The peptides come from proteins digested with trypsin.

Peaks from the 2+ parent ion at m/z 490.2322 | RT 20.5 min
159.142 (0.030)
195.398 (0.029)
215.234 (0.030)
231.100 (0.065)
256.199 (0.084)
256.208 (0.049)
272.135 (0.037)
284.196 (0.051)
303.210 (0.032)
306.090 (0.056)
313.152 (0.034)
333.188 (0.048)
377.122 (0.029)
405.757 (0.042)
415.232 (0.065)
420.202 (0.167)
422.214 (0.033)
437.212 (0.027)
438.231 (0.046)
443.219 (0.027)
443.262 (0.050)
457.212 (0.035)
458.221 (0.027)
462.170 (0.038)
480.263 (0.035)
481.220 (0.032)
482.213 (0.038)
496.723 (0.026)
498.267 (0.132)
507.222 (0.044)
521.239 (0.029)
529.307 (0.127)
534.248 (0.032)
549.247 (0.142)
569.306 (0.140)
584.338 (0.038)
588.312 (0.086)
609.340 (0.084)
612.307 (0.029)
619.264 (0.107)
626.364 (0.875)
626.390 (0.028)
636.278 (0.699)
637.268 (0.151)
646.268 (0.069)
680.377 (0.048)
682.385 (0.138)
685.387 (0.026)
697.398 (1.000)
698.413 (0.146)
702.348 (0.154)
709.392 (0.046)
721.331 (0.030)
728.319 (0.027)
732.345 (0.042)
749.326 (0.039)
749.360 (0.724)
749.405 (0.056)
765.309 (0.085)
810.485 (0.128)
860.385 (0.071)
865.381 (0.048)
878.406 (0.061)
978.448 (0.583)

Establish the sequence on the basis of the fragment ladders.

Precursor (2+) at m/z 490.2322: neutral mass 978.450 Da.

y-ion ladder, read starting at the C-terminus, from H2O plus a proton (19.018):
y 420.202: +401.184 = a gap, left open
y 549.247: +129.045 = E
y 636.278: +87.031 = S
y 749.360: +113.082 = L/I
y 878.406: +129.046 = E
What is left from the last y ion to MH+: 101.05 = T

Result: TELSE<401.184>, incomplete where a mass is shown. L = Leu or Ile.

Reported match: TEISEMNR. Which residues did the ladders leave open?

The gap of 401.184 is MNR, calculated 401.185.
The peptide's calculated mass is 978.444 Da.

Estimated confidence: 99%
Annotation:
231.100 → b2
272.135 → y2-17
420.202 → y3
462.170 → internal SEMN
481.220 → p-18^2+
549.247 → y4
636.278 → y5
732.345 → y6-17
749.360 → y6
860.385 → y7-18
878.406 → y7